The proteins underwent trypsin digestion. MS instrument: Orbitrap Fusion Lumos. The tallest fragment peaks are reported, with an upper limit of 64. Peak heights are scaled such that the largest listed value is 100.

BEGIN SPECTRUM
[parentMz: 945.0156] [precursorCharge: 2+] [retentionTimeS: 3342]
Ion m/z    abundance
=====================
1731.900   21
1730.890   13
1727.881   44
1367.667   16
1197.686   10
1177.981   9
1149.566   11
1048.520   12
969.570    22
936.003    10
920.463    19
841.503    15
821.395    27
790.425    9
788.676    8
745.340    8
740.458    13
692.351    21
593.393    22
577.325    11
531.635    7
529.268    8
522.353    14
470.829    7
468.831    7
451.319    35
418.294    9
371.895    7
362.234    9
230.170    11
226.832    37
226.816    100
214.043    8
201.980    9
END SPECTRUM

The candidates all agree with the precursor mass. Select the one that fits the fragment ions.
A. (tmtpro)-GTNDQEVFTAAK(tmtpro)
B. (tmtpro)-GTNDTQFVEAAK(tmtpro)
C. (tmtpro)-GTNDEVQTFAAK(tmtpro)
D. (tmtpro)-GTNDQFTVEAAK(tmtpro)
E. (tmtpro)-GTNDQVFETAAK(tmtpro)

Answer: C

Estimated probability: 0.99
Fragment ions:
  451.32 y1
  522.35 y2
  593.39 y3
  740.46 y4
  841.50 y5
  969.57 y6
  1197.69 y8
  362.23 b1
  577.33 b3
  692.35 b4
  821.40 b5
  920.46 b6
  1048.52 b7
  1149.57 b8
  1367.67 b10
  936.00 prec-H2O++